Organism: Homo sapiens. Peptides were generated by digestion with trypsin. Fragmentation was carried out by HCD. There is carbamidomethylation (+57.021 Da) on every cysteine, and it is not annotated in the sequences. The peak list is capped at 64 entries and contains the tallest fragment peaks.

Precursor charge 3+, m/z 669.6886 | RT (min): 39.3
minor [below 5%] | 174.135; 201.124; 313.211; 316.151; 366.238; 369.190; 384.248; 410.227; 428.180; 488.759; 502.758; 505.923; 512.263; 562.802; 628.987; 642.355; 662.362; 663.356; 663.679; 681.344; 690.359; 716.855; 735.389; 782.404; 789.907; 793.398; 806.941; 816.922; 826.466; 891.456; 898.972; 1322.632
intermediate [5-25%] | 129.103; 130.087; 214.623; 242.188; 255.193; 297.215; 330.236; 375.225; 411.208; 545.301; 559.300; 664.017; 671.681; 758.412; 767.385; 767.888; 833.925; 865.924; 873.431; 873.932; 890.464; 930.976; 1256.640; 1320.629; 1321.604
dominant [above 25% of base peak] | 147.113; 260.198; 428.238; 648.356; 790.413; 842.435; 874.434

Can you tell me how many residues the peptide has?
Its length is 18 residues.

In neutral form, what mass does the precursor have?
2006.044 Da. Working: subtract the proton mass 1.00728 from the m/z, then multiply by 3.

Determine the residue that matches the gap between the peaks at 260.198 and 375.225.
Gap of 115.027 observed, consistent with residue mass 115.027 for aspartate (D).

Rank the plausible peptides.
RRDPPNGPNLPM(+15.99)ATVDIK (99%)

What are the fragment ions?
129.103 y1-H2O, 130.087 y1-NH3, 147.113 y1, 201.124 TV internal, 214.623 b3^2+, 242.188 y2-H2O, 260.198 y2, 313.211 b2, 316.151 TVD internal, 369.190 RDP internal, 375.225 y3, 410.227 b3-H2O, 411.208 b3-NH3, 428.238 b3, 502.758 b9^2+, 559.300 b10^2+, 648.356 precursor-CH4SO^3+, 663.679 precursor-H2O^3+, 664.017 precursor-NH3^3+, 681.344 b12^2+, 716.855 b13^2+, 758.412 y15-CH4SO^2+, 767.385 b14^2+, 767.888 b14^2+ 13C, 790.413 y15^2+, 816.922 b15^2+, 826.466 y8-CH4SO, 865.924 b16-NH3^2+, 873.431 b8-NH3, 874.434 b16^2+, 890.464 b8, 930.976 b17^2+

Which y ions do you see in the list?
y1, y2, y3 and y15.